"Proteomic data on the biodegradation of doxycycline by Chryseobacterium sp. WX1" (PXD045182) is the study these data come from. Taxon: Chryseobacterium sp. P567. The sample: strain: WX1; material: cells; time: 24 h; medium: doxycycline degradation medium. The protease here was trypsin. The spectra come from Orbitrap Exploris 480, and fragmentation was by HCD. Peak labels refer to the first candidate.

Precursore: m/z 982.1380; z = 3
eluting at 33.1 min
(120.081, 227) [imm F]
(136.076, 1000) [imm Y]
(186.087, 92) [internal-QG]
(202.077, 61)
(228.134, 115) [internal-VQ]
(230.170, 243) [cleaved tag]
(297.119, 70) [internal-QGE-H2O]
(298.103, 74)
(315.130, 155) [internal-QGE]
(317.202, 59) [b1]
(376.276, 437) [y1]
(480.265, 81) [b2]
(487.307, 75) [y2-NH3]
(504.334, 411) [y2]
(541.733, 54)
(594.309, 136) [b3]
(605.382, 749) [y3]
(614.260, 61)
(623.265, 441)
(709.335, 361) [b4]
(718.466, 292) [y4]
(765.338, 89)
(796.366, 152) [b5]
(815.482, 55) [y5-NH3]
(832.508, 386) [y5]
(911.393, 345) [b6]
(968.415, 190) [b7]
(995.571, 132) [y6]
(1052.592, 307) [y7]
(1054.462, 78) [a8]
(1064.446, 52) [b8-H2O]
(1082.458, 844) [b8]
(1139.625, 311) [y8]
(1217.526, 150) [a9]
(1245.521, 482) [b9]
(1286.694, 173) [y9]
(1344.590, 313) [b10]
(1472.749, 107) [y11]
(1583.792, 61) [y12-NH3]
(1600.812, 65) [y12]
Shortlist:
- (+229.16)-SYNDSN(+0.98)GNYVQGEFSGYNLTQK(+229.16) (prob. 99%)
Chemical formula: C123[13C]8H192N30[15N]2O45
Precursor mass error: -0.2 ppm
Explained intensity: 92%
Backbone bonds with an ion: 20 of 21
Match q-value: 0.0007
Precursor neutral mass: 2943.392 Da
Stretches of unproven order: G12-E13